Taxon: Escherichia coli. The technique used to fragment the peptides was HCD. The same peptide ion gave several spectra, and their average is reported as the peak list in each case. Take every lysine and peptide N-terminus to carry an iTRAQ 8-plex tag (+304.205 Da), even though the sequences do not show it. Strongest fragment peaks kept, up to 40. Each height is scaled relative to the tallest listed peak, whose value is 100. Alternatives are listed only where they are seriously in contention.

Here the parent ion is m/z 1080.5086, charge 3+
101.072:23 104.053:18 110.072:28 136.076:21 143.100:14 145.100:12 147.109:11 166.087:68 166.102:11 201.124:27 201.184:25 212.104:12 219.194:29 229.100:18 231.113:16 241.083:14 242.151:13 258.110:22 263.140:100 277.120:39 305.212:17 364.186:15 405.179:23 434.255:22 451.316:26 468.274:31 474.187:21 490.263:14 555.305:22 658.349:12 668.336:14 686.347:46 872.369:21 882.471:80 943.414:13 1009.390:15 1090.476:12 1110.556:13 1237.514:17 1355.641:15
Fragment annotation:
y1 +F	166.087
b1 +Y	468.274
b2 +S	555.305
b3 +M	686.347
b5 +PV	882.471
b7 +PM	1110.556
b9 +MN	1355.641
y2-H2O	277.120
y3-H2O	405.179
b3-H2O	668.336
a3	658.349
internal MP	229.100
internal IQ	242.151
internal QE	258.110
internal PMMN	474.187
imm Q	101.072
imm M	104.053
imm H	110.072
imm Y	136.076
cleaved tag	305.212
Proposed peptide: YSMPVPMMNIINGGEHADNNVDIQEF
P(correct): 90%
PTMs: only the fixed ones | Calculated mass: 3238.5040 Da | Explained intensity: 56% | Cleavages seen: 7 of 25 | From protein: Enolase (eno, P0A6P9) | Residues: 144-169 | Species: Escherichia coli | Residues whose order the peaks leave open: P4-V5, P6-M7, M8-N9, I10-E25